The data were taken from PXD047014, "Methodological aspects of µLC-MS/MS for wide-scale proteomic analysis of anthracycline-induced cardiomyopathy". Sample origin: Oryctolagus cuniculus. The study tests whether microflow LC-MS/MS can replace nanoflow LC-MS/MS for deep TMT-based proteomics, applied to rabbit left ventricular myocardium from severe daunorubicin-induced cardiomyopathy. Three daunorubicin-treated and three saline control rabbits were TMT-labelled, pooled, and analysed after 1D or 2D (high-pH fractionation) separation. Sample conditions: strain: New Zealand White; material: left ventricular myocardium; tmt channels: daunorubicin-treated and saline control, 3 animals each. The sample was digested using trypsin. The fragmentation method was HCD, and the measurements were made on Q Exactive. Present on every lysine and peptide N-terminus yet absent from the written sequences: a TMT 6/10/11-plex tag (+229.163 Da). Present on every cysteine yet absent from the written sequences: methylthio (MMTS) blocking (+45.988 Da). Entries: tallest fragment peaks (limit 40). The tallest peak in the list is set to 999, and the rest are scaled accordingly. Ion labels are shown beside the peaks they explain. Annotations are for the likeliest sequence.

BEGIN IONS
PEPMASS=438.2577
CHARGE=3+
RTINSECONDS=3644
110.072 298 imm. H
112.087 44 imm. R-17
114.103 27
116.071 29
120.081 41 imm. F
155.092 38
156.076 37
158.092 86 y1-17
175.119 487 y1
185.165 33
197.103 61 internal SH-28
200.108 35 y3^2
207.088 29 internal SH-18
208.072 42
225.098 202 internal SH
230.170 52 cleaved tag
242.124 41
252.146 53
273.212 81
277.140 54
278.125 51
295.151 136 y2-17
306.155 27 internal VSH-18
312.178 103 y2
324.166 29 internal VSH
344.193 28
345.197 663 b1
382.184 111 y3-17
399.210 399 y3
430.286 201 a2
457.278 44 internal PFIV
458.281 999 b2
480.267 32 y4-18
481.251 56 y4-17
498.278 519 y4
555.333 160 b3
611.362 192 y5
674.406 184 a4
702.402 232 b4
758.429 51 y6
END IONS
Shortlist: {"DLPFIVSHR": "99%"}
Mods: only the fixed ones | Elemental formula: C58[13C]4H98N15[15N]O15 | Theoretical neutral mass: 1311.7502 Da | Precursor error: +0.8 ppm | Explained intensity: 91% | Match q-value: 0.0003 | Protein match: Tripeptidyl-peptidase 2 (TPP2, G1T748) | Location: 905-913 | Measured neutral mass: 1311.751 Da | Order not shown by the fragments: none